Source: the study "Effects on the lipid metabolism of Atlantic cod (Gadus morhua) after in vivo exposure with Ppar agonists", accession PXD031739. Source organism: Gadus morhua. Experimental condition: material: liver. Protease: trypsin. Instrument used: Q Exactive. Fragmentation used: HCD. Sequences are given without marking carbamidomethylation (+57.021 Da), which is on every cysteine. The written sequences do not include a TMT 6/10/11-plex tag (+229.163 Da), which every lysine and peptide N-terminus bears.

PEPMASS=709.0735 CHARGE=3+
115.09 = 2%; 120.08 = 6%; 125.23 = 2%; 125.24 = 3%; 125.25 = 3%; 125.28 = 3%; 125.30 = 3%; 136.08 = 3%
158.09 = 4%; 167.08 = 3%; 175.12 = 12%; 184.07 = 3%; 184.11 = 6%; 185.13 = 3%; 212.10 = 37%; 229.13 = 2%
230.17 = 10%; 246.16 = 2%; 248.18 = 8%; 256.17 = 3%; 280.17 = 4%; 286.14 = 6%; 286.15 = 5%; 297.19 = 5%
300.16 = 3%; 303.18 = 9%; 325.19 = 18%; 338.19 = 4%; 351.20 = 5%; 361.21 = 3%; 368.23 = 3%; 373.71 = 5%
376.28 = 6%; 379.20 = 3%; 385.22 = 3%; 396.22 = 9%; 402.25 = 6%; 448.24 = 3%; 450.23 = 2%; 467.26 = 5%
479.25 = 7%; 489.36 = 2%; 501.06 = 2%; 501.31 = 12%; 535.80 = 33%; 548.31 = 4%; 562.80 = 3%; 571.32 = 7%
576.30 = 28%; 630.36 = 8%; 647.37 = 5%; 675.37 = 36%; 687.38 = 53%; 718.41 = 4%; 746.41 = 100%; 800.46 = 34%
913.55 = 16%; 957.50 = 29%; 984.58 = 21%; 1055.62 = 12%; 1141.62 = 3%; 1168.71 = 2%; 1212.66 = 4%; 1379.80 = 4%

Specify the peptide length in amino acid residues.
Its length is 19 residues.

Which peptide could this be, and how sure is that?
MSQVAPNLAALIGEVVGAR
How sure: 0.99
Alternatives: nothing close

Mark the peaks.
746.41 = b5+; 687.38 = y7+; 212.10 = int. PN; 675.37 = b4+; 800.46 = y8+; 957.50 = b7+; 576.30 = b3+; 984.58 = y10+; 325.19 = int. PNL; 913.55 = y9+; 1055.62 = y11+; 501.31 = y5+; 175.12 = y1+; 230.17 = cleaved tag; 396.22 = int. QVAP; 303.18 = y3+; 630.36 = y6+; 402.25 = y4+; 184.11 = int. PN-CO; 286.14 = int. GEV; 647.37 = a4+; 467.26 = int. PNLAA; 286.15 = y3-NH3+; 1212.66 = b10+; 548.31 = a3+; 718.41 = a5+; 1379.80 = y14+; 158.09 = y1-NH3+; 385.22 = y4-NH3+; 361.21 = b1+; 185.13 = int. LA; 448.24 = b2+; 300.16 = int. IGE; 1141.62 = b9+; 256.17 = int. LAA; 1168.71 = y12+; 229.13 = y2-NH3+; 246.16 = y2+